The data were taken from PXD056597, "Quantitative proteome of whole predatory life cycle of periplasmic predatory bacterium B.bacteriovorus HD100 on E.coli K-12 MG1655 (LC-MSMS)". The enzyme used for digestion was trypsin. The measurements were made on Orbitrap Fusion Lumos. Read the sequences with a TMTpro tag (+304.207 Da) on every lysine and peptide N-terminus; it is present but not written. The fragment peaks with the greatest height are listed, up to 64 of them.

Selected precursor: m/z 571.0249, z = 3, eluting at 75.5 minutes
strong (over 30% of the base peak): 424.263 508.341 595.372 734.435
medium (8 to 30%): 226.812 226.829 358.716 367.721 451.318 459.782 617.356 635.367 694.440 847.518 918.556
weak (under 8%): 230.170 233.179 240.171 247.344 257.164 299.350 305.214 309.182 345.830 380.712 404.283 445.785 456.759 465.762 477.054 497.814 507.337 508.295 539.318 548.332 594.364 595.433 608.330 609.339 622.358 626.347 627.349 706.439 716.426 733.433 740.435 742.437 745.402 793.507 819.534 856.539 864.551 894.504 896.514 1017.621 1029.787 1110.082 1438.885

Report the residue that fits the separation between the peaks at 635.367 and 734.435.
They sit 99.068 apart, and that matches valine (V) (residue mass 99.068).

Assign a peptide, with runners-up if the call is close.
VSGSVIAVVSGK
Posterior probability: 0.99

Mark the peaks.
451.32 (y_1), 508.34 (y_2), 595.37 (y_3), 694.44 (y_4), 793.51 (y_5), 864.55 (y_6), 404.28 (b_1), 548.33 (b_3), 635.37 (b_4), 734.44 (b_5), 847.52 (b_6), 918.56 (b_7), 1017.62 (b_8), 424.26 (y_6-NH3²⁺), 617.36 (b_4-H2O), 716.43 (b_5-H2O), 706.44 (a_5), 305.21 (intact tag)

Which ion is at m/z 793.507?
m/z 793.507 is y_5: the last 5 residues (VVSGK), charge 1+.

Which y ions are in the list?
y1, y2, y3, y4, y5 and y6.

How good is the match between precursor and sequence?
Calculated m/z: 571.0252; error: -0.5 ppm.

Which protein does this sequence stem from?
Putative lipoprotein (Bd0296, Q6MR05), residues 920 to 931.